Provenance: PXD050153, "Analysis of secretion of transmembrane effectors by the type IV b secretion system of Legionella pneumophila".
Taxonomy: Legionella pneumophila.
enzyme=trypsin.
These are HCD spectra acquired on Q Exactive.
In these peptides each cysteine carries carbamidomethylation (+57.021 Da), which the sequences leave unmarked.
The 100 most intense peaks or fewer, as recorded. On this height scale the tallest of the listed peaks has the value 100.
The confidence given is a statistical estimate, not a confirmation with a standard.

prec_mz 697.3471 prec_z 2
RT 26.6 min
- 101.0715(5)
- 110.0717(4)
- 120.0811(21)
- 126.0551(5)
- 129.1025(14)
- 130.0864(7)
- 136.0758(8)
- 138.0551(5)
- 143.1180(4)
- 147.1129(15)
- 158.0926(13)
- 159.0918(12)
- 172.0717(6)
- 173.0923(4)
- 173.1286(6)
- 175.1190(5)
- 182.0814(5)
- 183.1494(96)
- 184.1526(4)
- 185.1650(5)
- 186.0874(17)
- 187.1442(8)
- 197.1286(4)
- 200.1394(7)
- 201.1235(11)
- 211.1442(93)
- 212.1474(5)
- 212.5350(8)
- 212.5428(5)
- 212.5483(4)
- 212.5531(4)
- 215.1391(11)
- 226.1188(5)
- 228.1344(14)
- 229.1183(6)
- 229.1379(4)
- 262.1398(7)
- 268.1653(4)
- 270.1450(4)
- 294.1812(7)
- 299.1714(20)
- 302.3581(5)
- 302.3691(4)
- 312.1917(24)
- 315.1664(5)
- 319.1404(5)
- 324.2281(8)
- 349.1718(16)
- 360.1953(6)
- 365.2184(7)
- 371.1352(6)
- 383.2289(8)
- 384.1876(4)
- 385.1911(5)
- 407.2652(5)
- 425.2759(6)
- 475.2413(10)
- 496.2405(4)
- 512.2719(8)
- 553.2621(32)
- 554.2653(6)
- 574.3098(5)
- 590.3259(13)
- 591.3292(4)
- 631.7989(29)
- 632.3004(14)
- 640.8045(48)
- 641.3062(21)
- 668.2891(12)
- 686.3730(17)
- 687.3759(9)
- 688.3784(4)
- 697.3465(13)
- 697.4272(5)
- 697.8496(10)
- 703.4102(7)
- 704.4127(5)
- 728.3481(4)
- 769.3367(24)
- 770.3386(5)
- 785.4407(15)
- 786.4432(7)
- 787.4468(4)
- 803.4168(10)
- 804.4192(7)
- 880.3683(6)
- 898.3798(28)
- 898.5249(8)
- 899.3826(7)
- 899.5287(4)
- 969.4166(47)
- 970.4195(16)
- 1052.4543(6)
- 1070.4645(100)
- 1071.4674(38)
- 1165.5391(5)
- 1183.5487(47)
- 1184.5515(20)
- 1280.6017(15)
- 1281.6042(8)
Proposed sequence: IPLTAETDGFSDK
How sure: confident
Mass error: +1.7 ppm
Backbone bonds with an ion: 12 of 12
Stretches of unproven order: none
Peak labels:
imm. F	120.0811
y1-H2O	129.1025
y1-NH3	130.0864
y1	147.1129
int TA	173.0923
a2	183.1494
a2 isotope	184.1526
int LT-CO	187.1442
int LT-H2O	197.1286
b2	211.1442
b2 isotope	212.1474
int LT	215.1391
y2	262.1398
int PLT-H2O	294.1812
int PLT	312.1917
b3	324.2281
y3	349.1718
int PLTA	383.2289
b4-H2O	407.2652
b4	425.2759
y4	496.2405
int PLTAE	512.2719
y5	553.2621
y5 isotope	554.2653
y12-H2O++	631.7989
y12-H2O++ isotope	632.3004
y12++	640.8045
y12++ isotope	641.3062
y6	668.2891
p++	697.3465
p++ isotope	697.8496
y7	769.3367
y7 isotope	770.3386
y8-H2O	880.3683
y8	898.3798
y8 isotope	899.3826
y9	969.4166
y9 isotope	970.4195
y10-H2O	1052.4543
y10	1070.4645
y10 isotope	1071.4674
y11-H2O	1165.5391
y11	1183.5487
y11 isotope	1184.5515
y12	1280.6017
y12 isotope	1281.6042